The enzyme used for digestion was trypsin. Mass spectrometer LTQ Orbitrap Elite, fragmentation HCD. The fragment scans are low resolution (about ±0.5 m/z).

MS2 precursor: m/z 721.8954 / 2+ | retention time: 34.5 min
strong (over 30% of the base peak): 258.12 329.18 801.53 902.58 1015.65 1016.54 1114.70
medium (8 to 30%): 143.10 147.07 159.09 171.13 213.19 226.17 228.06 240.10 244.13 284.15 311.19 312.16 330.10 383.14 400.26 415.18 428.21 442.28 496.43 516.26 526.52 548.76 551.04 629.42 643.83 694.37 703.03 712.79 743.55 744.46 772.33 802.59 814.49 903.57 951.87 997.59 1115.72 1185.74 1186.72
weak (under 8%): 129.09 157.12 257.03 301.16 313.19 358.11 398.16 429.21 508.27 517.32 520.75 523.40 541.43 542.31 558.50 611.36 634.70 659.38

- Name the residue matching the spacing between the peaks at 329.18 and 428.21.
  A gap of 99.03 fits valine (V), residue mass 99.07.

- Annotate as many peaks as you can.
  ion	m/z
y1-H2O	129.09
y1	147.07
b2	159.09
y2-H2O	226.17
b3-H2O	240.10
y2	244.13
b3	258.12
a4	301.16
b4-H2O	311.19
b4	329.18
y3	358.11
y4-NH3	398.16
a5	400.26
y4	415.18
b5	428.21
b5 13C	429.21
y10++	508.27
y5	516.26
b6-H2O	523.40
b6	541.43
y6-H2O	611.36
y6	629.42
prec-H2O++	712.79
y7	744.46
y8	801.53
y8 13C	802.59
b9	814.49
y9	902.58
y9 13C	903.57
y10-H2O	997.59
y10	1015.65
y10 13C	1016.54
y11	1114.70
y11 13C	1115.72
y12	1185.74
y12 13C	1186.72

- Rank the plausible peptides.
  TGVAVLTGDLTGNPK [almost certain, 99%]

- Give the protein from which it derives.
  Endoglucanase (Ccel_2226, B8I4R4, Ruminiclostridium cellulolyticum), residues 88 to 102.